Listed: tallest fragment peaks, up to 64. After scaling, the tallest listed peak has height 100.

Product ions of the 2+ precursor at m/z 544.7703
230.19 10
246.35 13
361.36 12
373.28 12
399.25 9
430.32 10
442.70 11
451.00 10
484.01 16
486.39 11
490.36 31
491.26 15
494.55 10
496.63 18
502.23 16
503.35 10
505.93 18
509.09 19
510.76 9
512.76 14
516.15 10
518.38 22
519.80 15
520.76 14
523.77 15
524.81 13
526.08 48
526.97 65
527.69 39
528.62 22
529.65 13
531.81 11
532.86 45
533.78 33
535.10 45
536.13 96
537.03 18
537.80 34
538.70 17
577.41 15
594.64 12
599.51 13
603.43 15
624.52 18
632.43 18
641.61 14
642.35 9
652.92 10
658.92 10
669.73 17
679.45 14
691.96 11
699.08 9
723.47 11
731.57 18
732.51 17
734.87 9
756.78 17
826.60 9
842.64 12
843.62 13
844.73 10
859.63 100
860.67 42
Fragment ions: 246.35 is y2, 361.36 is y3, 490.36 is y4, 603.43 is y5, 731.57 is y6, 859.63 is y7, 494.55 is y8^2+, 230.19 is b2, 486.39 is b4, 599.51 is b5, 843.62 is b7, 826.60 is b7-17, 536.13 is p-18^2+, 860.67 is y7 isotope
Peptide: TQQQLEDAR 99%
Molecular formula: C43H73N15O18; Calculated mass: 1087.5258 Da; Precursor error: +0.2 ppm; Matched intensity: 31%; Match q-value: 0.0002; From protein: Cupin type-1 domain-containing protein (SELMODRAFT_159799, D8SZZ4); Species: Selaginella moellendorffii

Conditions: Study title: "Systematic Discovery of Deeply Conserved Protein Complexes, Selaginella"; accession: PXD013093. The sample was obtained from Selaginella moellendorffii. Conditions of this sample: run type: fraction series; material: green tissue; extract: native protein extract, size exclusion chromatography; fraction: SEC fraction 03. Enzyme: trypsin. The mass spectrometer used for acquisition was Orbitrap Fusion Lumos. Fragment tolerance: 0.5 m/z.